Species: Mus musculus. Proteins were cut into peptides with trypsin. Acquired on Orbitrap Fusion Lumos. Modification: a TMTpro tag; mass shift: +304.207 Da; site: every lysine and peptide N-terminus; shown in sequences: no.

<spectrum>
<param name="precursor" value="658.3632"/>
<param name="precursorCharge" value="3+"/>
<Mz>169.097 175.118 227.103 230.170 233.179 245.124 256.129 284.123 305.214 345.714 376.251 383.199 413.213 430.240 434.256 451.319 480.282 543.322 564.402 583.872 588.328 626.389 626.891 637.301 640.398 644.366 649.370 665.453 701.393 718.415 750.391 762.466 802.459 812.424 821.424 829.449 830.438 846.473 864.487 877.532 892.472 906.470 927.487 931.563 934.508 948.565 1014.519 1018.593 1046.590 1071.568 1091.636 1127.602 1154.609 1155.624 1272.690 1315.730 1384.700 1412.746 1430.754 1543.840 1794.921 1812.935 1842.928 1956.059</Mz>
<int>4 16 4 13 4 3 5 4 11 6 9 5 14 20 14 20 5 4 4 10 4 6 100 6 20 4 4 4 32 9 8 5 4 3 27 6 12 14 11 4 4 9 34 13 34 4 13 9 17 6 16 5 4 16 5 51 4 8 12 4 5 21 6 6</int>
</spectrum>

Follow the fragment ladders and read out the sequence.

Given a precursor m/z of 658.3632 and a charge of 3+, the neutral mass equals 1972.068 Da.

y series from the C-terminal end, starting value H2O + H+ (19.018):
y1 175.118: +156.100 = R
y? 430.240: +255.122 = a gap, not read here
y? 543.322: +113.082 = L/I
y? 644.366: +101.044 = T
y? 701.393: +57.027 = G
y? 830.438: +129.045 = E
y? 927.487: +97.049 = P
y? 1014.519: +87.032 = S
y? 1127.602: +113.083 = L/I
y? 1384.700: +257.098 = possibly A + W, or E + Q (order not shown)
Delta mass, final y ion to intact peptide (MH+): 588.38 = possibly Q + R, after taking off the terminal +304.21 (order not shown)

Reading the b ions from the N-terminus, with a proton (1.007) as the start:
b? 718.415: +717.408 = a gap, not read here
b? 846.473: +128.058 = Q
b? 1046.590: +200.117 = possibly L/I + S, or T + V (order not shown)
b? 1272.690: +226.100 = possibly E + P (order not shown)
b? 1430.754: +158.064 = possibly A + S, or G + T (order not shown)
b? 1543.840: +113.086 = L/I

Across the two ladders, b 718.415 to the complement of y 1384.700: 129.03 = E

That gives [gap 588.38]EQLSPEGTL[gap 255.122]R; these steps do not settle the rest. I and L are not distinguished.

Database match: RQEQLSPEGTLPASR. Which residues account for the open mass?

[+304.2071]-RQ weighs 588.367, for the gap of 588.38.
PAS weighs 255.122, for the gap of 255.122.
Peptide mass: 1972.066 Da (calculated).

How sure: firm
Identified fragments:
ion	m/z
y1	175.118
y4	430.240
y5	543.322
y6	644.366
y7	701.393
y8	830.438
y9	927.487
y10	1014.519
y11	1127.602
y13	1384.700
b3	718.415
b4	846.473
b5^2	480.282
b6	1046.590
b8	1272.690
b10	1430.754
b11	1543.840
y2-17	245.124
y4-17	413.213
y8-18	812.424
b4-17	829.449
b10-18	1412.746
a6	1018.593
internal-PAS	256.129
internal-PEG	284.123
whole tag	305.214